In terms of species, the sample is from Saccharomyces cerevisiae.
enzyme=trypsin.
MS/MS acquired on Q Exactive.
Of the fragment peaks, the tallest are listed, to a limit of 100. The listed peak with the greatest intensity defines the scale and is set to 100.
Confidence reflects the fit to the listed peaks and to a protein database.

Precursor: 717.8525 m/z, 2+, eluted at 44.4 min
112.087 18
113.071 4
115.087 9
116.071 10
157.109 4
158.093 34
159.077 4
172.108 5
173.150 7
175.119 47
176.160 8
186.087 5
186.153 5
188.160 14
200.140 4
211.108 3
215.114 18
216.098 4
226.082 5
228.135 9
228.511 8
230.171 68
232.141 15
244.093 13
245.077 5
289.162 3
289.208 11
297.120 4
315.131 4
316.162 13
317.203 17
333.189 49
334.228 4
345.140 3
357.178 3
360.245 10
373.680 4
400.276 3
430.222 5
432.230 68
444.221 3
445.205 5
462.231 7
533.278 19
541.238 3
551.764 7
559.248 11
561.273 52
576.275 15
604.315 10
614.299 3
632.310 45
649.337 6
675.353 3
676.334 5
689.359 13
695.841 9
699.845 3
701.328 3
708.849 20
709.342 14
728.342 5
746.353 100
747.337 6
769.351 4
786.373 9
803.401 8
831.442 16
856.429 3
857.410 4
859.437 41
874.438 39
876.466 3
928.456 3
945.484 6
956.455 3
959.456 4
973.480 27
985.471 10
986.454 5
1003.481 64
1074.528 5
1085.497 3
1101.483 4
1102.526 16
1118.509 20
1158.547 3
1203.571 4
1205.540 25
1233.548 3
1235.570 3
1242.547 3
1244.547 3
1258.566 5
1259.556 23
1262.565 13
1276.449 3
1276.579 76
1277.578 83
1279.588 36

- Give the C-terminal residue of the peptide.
  That is arginine (R).

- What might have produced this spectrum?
  (tmt)-SDEANLNETGR
Match probability: 99%

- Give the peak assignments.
  112.09 -> immonium R-NH3, 157.11 -> y1-H2O, 158.09 -> y1-NH3, 159.08 -> int(TG), 175.12 -> y1, 186.09 -> int(AN), 200.14 -> int(NL-CO), 215.11 -> y2-NH3, 216.10 -> int(NE-CO), 226.08 -> int(NE-H2O), 228.14 -> int(NL), 230.17 -> whole tag, 232.14 -> y2, 244.09 -> int(NE), 245.08 -> int(DE), 289.21 -> a1, 297.12 -> int(EAN-H2O), 315.13 -> int(EAN), 316.16 -> y3-NH3, 317.20 -> b1, 333.19 -> y3, 345.14 -> int(NET), 357.18 -> int(LNE), 432.23 -> b2, 444.22 -> y4-H2O, 445.21 -> y4-NH3, 462.23 -> y4, 533.28 -> a3, 559.25 -> y5-NH3, 561.27 -> b3, 576.28 -> y5, 604.32 -> a4, 614.30 -> b4-H2O, 632.31 -> b4, 689.36 -> y6, 708.85 -> parent-H2O^2, 709.34 -> parent-NH3^2, 728.34 -> b5-H2O, 746.35 -> b5, 786.37 -> y7-NH3, 803.40 -> y7, 831.44 -> a6, 856.43 -> y8-H2O, 857.41 -> y8-NH3, 859.44 -> b6, 874.44 -> y8, 945.48 -> a7, 956.46 -> b7-NH3, 973.48 -> b7, 985.47 -> y9-H2O, 986.45 -> y9-NH3, 1003.48 -> y9, 1074.53 -> a8, 1085.50 -> b8-NH3, 1101.48 -> y10-NH3, 1102.53 -> b8, 1118.51 -> y10, 1203.57 -> b9

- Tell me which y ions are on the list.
  y1, y2, y3, y4, y5, y6, y7, y8, y9 and y10.

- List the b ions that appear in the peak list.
  b1, b2, b3, b4, b5, b6, b7, b8 and b9.